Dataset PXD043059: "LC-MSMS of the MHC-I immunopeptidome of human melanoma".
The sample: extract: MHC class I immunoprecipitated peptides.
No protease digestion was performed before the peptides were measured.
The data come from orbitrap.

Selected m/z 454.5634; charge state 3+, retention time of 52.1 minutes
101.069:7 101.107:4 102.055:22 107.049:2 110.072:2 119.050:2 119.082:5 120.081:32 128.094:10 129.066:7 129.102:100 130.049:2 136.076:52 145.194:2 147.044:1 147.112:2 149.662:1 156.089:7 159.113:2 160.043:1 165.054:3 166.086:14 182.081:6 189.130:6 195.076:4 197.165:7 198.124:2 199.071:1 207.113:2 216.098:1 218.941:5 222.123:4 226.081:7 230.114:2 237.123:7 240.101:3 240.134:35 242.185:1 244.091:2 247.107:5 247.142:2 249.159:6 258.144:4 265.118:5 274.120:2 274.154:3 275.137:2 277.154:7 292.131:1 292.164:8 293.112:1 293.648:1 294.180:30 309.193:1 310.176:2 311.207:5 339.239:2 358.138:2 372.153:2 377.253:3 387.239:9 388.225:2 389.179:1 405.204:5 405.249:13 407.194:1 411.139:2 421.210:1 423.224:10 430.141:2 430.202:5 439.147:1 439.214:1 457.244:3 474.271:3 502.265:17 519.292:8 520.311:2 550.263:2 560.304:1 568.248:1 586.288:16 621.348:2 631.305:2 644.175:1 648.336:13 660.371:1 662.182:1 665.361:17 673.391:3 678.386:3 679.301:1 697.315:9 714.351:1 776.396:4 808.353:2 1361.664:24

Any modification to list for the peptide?
No, none to report.

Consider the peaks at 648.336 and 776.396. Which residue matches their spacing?
The residue matching the gap of 128.060 is glutamine (Q), residue mass 128.059.

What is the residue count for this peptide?
10 residues long.

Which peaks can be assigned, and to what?
136.076 → immonium Y
120.081 → immonium F
294.180 → y_2
1361.664 → precursor
102.055 → immonium E
502.265 → b_4-17
586.288 → y_4
166.086 → y_1
405.249 → b_3
648.336 → b_5
423.224 → y_3
387.239 → b_3-18
697.315 → y_5-17
292.164 → b_2
519.292 → b_4
277.154 → y_2-17
101.069 → immonium Q
101.107 → a_1
776.396 → b_6
274.154 → b_2-18
377.253 → a_3
631.305 → b_5-17
275.137 → b_2-17
388.225 → b_3-17
372.153 → int NEQ
714.351 → y_5
293.648 → y_4^2+
421.210 → int YEK

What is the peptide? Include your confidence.
1. KYINEQYEKF: 0.99